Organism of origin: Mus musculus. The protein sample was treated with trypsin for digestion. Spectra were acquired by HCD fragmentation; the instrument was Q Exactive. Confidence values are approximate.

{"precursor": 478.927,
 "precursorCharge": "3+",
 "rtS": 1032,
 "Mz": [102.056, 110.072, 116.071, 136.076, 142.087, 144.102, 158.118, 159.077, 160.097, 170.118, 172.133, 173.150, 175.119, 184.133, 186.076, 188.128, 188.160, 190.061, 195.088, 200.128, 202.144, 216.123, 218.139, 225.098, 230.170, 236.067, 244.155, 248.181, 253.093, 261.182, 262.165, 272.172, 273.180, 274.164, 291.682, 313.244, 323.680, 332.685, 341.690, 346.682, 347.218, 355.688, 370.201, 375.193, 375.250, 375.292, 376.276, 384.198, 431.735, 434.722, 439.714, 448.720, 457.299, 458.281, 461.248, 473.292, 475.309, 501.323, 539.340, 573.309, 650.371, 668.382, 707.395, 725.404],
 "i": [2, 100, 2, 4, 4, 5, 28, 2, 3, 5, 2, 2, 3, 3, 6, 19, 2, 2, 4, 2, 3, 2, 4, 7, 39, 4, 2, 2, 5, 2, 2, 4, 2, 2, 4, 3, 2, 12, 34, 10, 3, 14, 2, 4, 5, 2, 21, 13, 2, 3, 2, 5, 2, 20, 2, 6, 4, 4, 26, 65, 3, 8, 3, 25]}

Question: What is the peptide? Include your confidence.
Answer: [TMT6plex]-K[Succinyl]DHGEYK[TMT6plex], fairly high

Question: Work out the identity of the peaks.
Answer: immonium E (102.056) | immonium H (110.072) | immonium Y (136.076) | internal HG (195.088) | internal DH-CO (225.098) | whole tag (230.170) | internal DH (253.093) | b3-H2O²⁺ (346.682) | b3²⁺ (355.688) | b4-H2O²⁺ (375.193) | y1 (376.276) | b4²⁺ (384.198) | y5²⁺ (431.735) | b5-H2O²⁺ (439.714) | b5²⁺ (448.720) | b1 (458.281) | y2 (539.340) | b2 (573.309) | y3-H2O (650.371) | y3 (668.382) | y4-H2O (707.395) | y4 (725.404)